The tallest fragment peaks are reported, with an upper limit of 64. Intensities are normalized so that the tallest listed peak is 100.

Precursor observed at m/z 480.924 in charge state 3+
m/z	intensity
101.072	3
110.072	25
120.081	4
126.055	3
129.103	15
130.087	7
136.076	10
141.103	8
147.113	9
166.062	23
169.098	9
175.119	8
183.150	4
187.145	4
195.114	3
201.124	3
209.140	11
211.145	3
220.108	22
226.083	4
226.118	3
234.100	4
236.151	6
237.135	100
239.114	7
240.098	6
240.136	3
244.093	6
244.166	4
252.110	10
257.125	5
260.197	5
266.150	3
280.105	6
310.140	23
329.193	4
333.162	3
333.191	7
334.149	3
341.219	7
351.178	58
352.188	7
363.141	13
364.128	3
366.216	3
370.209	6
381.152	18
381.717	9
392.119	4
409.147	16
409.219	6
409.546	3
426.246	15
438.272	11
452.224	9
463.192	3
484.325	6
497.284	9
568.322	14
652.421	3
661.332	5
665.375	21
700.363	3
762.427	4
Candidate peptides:
1) QQLPPDPPAAPPGR - 99%
Elemental formula: C64H101N19O19
Explained intensity: 25%
Protein: AT-rich interactive domain-containing protein 3A (ARID3A, Q99856)
Organism: Homo sapiens
Order not fixed by the main ion series: P4-D6, P12-G13
Marked peaks: 101.07 (a1), 175.12 (y1), 239.11 (b2-H2O), 240.10 (b2-NH3), 240.14 (int. PAA), 257.13 (b2), 266.15 (int. PPA), 310.14 (int. PPD), 329.19 (y3), 333.19 (y7++), 370.21 (b3), 381.72 (y8++), 409.22 (y4-NH3), 426.25 (y4), 497.28 (y5), 568.32 (y6), 661.33 (b6-H2O), 665.38 (y7), 762.43 (y8)

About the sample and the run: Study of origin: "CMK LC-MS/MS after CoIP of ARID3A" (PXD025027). Derived from Homo sapiens. Sample conditions: strain: CMK; health: myeloid leukemia of Down syndrome (cell line); extract: anti-ARID3A pull-down. The peptides come from proteins digested with trypsin. Measured on Q Exactive HF (HCD).